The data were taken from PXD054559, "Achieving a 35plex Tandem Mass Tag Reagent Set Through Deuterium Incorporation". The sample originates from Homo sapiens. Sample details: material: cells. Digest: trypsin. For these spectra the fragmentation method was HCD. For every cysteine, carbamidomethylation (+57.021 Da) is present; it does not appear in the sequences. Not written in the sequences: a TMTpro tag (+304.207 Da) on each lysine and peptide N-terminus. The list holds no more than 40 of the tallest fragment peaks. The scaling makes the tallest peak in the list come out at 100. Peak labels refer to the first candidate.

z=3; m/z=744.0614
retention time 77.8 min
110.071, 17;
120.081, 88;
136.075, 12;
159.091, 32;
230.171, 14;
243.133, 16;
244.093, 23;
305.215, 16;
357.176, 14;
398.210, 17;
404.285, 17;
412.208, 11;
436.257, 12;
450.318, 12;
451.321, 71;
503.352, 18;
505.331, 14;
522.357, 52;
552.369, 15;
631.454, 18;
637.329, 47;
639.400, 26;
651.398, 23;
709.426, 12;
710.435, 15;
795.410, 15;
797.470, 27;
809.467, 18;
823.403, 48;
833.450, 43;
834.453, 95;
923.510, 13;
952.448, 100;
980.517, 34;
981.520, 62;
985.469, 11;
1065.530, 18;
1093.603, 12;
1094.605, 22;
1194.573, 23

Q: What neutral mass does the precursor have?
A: Neutral mass: 2229.162 Da; formula: (m/z − 1.00728) × 3.

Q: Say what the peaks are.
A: y1 +K 451.321, y2 +A 522.357, y3 +E 651.398, y5 +GT 809.467, y6 +N 923.510, b1 +M 436.257, b4 +SGG 637.329, b5 +W 823.403, b6 +E 952.448, b7 +L 1065.530, b8 +E 1194.573, y2-NH3 505.331, a5 795.410, internal-EL 243.133, internal-ELN 357.176, W immonium 159.091, cleaved tag 305.215

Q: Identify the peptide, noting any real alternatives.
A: MSGGWELELNGTEAK [very strong, 99%]

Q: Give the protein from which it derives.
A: Complement component 1 Q subcomponent-binding protein, mitochondrial (C1QBP, Q07021), residues 105 to 119.